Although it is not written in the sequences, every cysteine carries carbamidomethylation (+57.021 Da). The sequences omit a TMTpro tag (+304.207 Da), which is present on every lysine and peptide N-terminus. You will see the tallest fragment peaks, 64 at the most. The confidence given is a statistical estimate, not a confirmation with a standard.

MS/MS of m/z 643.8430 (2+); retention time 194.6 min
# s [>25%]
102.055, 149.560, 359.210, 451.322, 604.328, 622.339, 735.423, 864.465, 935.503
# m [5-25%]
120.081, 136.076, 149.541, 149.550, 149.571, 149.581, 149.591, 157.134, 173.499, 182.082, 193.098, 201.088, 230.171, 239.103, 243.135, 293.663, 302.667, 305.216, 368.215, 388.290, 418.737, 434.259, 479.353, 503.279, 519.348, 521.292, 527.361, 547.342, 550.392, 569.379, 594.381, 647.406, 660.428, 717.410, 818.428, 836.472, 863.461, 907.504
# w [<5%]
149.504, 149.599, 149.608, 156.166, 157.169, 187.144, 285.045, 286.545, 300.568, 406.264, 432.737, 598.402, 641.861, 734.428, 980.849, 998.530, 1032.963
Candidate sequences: {"ESTLEAIGY": "99%"}
PTMs: only the fixed ones | Chemical formula: C51[13C]7H92N10[15N]2O20 | Calculated monoisotopic mass: 1285.6726 Da | Protein match: Importin subunit beta-1 (Kpnb1, P70168) | Location: 148-156 | Protein's organism: Mus musculus | Measured neutral mass: 1285.671 Da | Cleavage: one end was not made by the enzyme | Residues whose order the peaks leave open: none
Assigned peaks: 182.082 -> y(1), 239.103 -> y(2), 434.259 -> b(1), 521.292 -> b(2), 622.339 -> b(3), 735.423 -> b(4), 864.465 -> b(5), 935.503 -> b(6), 503.279 -> b(2)-H2O, 604.328 -> b(3)-H2O, 717.410 -> b(4)-H2O, 406.264 -> a(1), 836.472 -> a(5), 907.504 -> a(6), 201.088 -> internal EA, 243.135 -> internal LE, 102.055 -> imm E, 136.076 -> imm Y, 305.216 -> intact tag

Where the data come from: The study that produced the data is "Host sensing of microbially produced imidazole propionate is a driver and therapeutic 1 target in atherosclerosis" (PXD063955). The material is from Mus musculus. The sample was digested using trypsin. Fragmentation by HCD; spectra measured on Orbitrap Fusion.